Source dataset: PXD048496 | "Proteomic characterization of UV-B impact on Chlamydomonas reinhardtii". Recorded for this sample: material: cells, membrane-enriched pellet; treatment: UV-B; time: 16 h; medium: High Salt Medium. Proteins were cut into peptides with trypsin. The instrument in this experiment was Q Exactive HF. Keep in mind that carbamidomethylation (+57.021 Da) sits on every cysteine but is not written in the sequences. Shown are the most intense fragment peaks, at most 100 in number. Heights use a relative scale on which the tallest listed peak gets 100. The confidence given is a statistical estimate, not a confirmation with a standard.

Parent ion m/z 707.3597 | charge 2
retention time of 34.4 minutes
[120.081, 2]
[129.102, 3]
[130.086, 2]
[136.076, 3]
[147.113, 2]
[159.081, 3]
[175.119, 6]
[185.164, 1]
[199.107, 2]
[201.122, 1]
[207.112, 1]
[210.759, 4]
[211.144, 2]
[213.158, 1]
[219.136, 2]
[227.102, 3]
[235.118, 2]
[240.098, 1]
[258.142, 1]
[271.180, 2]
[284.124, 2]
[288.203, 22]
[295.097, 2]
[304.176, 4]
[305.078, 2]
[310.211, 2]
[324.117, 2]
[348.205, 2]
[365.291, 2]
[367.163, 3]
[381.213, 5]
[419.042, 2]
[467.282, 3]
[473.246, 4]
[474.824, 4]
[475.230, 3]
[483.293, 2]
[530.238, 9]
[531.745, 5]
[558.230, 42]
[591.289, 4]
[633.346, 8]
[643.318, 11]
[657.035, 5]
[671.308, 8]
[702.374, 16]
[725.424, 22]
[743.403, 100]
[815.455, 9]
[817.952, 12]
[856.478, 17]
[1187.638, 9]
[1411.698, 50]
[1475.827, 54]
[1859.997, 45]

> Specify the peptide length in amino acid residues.
Peptide length = 13 residues.

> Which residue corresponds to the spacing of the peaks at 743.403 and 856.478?
Measured gap 113.075 versus residue mass 113.084: a match to leucine or isoleucine (L/I).

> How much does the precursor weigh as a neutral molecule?
That works out to 1412.705 Da: (m/z − 1.00728) × 2.

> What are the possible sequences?
(-17.03)-QDPPHIPTAADIR [99%]

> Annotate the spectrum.
175.12 y1 | 199.11 PT internal | 211.14 IP internal | 235.12 PH internal | 271.18 y2-NH3 | 288.20 y2 | 324.12 b3 | 558.23 b5 | 643.32 y12-NH3^2 | 671.31 b6 | 743.40 y7 | 856.48 y8 | 1187.64 y11